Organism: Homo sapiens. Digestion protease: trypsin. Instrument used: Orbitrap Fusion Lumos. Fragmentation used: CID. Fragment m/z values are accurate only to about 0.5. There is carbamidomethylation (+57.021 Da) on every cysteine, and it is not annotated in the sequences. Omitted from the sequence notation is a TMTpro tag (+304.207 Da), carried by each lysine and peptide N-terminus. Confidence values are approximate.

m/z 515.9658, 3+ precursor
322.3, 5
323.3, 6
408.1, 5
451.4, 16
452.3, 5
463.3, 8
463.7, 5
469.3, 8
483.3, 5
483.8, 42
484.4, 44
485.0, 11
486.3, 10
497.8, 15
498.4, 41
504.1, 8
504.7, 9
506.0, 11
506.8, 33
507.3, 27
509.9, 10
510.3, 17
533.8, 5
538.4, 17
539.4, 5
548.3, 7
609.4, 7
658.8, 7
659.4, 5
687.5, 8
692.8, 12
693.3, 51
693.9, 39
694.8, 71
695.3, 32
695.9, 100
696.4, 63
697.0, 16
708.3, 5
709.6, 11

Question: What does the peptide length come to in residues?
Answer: It has 10 residues.

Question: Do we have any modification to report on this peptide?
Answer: None.

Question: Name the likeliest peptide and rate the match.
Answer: RASSSGSASK
Estimated confidence: 95%
Lower-ranked matches: none in contention

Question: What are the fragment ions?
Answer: 451.4 y1; 452.3 y1 M+1; 469.3 b7++; 504.7 b8++; 510.3 prec-H2O+++; 538.4 y2; 539.4 y2 M+1; 548.3 b9++; 609.4 y3; 696.4 y4

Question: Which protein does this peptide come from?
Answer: Microtubule-associated protein RP/EB family member 2 (MAPRE2, Q15555), residues 226 to 235.

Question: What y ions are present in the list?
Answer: y1, y2, y3 and y4.

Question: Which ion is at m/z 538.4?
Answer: m/z 538.4: y2, the last 2 residues (SK), charge 1+.

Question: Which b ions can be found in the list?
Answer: b7, b8 and b9.